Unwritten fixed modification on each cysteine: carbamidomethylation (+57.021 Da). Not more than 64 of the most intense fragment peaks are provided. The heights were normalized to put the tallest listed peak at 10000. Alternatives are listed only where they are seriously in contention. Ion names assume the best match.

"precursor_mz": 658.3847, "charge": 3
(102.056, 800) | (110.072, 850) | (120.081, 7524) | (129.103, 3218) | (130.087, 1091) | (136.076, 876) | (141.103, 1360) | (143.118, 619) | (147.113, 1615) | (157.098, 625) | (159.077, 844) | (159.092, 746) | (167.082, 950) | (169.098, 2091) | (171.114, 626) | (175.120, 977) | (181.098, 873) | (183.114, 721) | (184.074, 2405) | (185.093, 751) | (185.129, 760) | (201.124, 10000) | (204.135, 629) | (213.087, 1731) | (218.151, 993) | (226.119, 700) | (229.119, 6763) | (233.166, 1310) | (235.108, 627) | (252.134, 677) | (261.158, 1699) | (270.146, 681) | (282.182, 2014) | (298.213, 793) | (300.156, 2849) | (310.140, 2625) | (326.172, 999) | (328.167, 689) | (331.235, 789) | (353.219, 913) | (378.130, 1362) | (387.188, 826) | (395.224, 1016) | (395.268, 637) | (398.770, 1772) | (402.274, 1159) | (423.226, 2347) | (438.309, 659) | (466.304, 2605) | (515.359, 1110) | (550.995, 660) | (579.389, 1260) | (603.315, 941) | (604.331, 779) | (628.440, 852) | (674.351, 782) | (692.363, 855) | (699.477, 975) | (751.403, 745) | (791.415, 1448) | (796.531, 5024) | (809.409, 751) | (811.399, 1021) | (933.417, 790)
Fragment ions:
  147.11 y1
  218.15 y2
  331.24 y3
  402.27 y4
  515.36 y5
  628.44 y6
  699.48 y7
  796.53 y8
  398.77 y8^2+
  229.12 b2
  300.16 b3
  387.19 b4
  809.41 b8
  129.10 y1-H2O
  130.09 y1-NH3
  201.12 a2
  252.13 int. PTA-H2O
  270.15 int. PTA
  282.18 int. PAI
  298.21 int. AIL
  310.14 int. PPD
  326.17 int. PDL
  395.27 int. PAIL
  423.23 int. PPDL
  466.30 int. PAILA
  579.39 int. PAILAL
Shortlist:
  DLASPPDLPTAVPAILALAK - 99%
Theoretical neutral mass: 1972.1245 Da
Mass error: +3.9 ppm
Explained intensity: 55%
Cleavages seen: 12 of 19
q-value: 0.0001
Protein: Deoxyhypusine hydroxylase (lia1, Q7S891)
Residues: 199-218
Observed mass: 1972.132 Da

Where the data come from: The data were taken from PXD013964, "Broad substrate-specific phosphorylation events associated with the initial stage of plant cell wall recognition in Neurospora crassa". The origin of the sample is Neurospora crassa. Experimental condition: strain: FGSC 2489; genotype: wild type; medium: Vogel's salts, pre-grown on 2% sucrose; treatment: D-xylose; dose: 2 mM; time: 2 minute. Digestion: trypsin. Spectra were acquired on Q Exactive.